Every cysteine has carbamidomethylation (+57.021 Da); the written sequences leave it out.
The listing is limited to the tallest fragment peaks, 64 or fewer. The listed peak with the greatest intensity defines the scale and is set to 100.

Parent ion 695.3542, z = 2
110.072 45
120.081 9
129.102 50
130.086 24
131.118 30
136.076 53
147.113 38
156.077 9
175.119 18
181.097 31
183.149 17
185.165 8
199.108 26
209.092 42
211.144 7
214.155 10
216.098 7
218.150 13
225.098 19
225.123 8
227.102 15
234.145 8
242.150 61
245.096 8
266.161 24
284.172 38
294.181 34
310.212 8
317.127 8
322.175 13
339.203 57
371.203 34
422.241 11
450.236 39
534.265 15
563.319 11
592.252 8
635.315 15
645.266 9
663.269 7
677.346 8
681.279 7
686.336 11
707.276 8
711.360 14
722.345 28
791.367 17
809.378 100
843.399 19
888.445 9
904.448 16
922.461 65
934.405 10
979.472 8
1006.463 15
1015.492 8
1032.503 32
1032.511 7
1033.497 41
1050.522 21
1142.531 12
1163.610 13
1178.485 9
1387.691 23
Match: EPIQLSSTYSHK, confident
Molecular formula: C61H96N16O21
Theoretical neutral mass: 1388.6936 Da
Intensity explained: 69%
Cleavages seen: 10 of 11
Observed mass: 1388.694 Da
Fragment assignments:
imm H 110.072
y1-H2O+ 129.102
y1-NH3+ 130.086
imm Y 136.076
y1+ 147.113
int. PI-CO 183.149
a2+ 199.108
b2-H2O+ 209.092
int. PI 211.144
int. IQ-CO 214.155
int. SH 225.098
b2+ 227.102
int. IQ 242.150
y2-H2O+ 266.161
y2+ 284.172
b3-H2O+ 322.175
int. PIQ 339.203
y3+ 371.203
b4-H2O+ 450.236
y4+ 534.265
b5-H2O+ 563.319
y5+ 635.315
y6+ 722.345
y7-H2O+ 791.367
y7+ 809.378
y8-H2O+ 904.448
y8+ 922.461
y9-H2O+ 1032.511
y9-NH3+ 1033.497
y9+ 1050.522
y10+ 1163.610

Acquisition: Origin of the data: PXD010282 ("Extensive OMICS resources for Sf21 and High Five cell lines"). The study's record names Spodoptera frugiperda and Trichoplusia ni. Sample details: strain: Sf21; material: cells; extract: tryptic peptides, high pH reversed-phase prefractionated; method: MaxQuant Andromeda peak list, HCD FTMS. Proteins were subjected to digestion with trypsin. The peak lists were processed by MaxQuant, which moves fragments of known charge to their 1+ m/z.